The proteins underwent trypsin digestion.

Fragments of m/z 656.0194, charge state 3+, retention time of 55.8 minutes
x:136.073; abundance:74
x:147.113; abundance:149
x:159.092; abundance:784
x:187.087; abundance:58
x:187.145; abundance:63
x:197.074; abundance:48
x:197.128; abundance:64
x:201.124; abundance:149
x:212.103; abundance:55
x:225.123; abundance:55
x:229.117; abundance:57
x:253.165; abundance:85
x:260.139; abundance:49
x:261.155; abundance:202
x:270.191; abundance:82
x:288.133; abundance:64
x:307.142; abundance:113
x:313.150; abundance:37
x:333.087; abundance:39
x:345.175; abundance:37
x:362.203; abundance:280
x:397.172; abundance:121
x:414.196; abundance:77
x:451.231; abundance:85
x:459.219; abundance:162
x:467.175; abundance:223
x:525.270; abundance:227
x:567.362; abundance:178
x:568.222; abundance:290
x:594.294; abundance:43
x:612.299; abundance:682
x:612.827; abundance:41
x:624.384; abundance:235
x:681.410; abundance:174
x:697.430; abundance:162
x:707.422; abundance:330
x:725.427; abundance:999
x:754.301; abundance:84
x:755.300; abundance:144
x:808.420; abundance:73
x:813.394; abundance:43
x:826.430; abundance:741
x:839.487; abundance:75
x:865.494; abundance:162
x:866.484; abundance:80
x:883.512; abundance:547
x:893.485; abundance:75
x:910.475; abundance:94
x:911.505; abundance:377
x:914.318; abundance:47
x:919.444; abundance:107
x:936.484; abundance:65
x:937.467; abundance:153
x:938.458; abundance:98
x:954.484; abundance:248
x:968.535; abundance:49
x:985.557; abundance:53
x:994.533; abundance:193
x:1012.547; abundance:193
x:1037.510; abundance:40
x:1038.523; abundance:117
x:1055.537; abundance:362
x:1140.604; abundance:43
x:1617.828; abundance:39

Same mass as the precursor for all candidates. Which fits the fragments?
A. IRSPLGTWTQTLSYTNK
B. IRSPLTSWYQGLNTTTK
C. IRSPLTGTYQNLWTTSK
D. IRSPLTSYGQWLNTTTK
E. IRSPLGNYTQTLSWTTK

Option: A; peptide: IRSPLGTWTQTLSYTNK. Ion matches (b and y): 16 for A, 5 for B, 5 for C, 5 for D and 6 for E.

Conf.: 0.99
Annotated peaks: 136.073 is imm. Y, 147.113 is y1, 159.092 is imm. W, 201.124 is int(LS), 253.165 is b2-NH3, 260.139 is int(TW-CO), 261.155 is y2, 270.191 is b2, 288.133 is int(TW), 345.175 is y3-NH3, 362.203 is y3, 525.270 is y4, 567.362 is b5, 594.294 is y5-H2O, 612.299 is y5, 612.827 is b11-NH3++, 624.384 is b6, 697.430 is a7, 707.422 is b7-H2O, 725.427 is b7, 808.420 is y7-H2O, 826.430 is y7, 883.512 is a8, 893.485 is b8-H2O, 910.475 is b16++, 911.505 is b8, 936.484 is y8-H2O, 937.467 is y8-NH3, 954.484 is y8, 994.533 is b9-H2O, 1012.547 is b9, 1037.510 is y9-H2O, 1038.523 is y9-NH3, 1055.537 is y9, 1140.604 is b10